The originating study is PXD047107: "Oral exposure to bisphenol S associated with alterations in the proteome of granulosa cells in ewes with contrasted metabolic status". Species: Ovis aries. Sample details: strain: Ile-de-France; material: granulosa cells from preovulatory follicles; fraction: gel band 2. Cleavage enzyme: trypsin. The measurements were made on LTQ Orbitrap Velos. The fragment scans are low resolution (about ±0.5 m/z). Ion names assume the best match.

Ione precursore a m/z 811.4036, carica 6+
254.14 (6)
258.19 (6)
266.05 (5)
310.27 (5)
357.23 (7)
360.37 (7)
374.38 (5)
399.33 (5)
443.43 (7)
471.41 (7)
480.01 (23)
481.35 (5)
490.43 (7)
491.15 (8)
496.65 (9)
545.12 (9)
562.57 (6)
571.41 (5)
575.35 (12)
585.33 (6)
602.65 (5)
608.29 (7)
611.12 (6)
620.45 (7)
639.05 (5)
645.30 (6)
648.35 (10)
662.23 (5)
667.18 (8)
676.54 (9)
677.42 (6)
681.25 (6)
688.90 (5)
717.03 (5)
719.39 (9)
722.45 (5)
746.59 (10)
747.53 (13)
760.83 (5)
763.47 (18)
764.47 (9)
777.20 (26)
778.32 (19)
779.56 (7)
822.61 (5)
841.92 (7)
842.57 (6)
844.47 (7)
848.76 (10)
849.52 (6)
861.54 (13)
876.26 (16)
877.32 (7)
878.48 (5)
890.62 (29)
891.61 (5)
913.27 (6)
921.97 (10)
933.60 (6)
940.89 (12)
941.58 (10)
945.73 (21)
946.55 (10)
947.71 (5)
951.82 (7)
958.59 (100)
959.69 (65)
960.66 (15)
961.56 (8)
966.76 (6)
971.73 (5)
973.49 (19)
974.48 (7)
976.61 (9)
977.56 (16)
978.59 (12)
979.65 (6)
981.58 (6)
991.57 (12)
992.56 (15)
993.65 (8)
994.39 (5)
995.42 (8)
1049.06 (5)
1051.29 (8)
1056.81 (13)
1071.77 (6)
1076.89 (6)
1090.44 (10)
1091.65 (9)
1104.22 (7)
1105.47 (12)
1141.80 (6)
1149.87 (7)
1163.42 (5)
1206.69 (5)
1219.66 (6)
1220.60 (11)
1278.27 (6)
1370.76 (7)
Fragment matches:
| m/z | ion |
|---|---|
| 254.14 | b2 |
| 480.01 | y8^2 |
| 496.65 | b8^2 |
| 575.35 | b4 |
| 746.59 | y6 |
| 844.47 | y7-NH3 |
| 861.54 | y7 |
| 890.62 | b7 |
| 891.61 | b7+i |
| 941.58 | y8-NH3 |
| 958.59 | y8 |
| 959.69 | y8+i |
| 973.49 | b8-H2O |
| 976.61 | y24^3 |
| 991.57 | b8 |
| 1071.77 | y9 |
| 1219.66 | b10 |
| 1220.60 | y20^2 |
Peptide: RPC[Propionamide]FSDLTLDETYVPKPFDEKFFTFHADIC[Carbamidomethyl]TLPDTEKQIK
Confidence: 0.35
Measured neutral mass: 4862.378 Da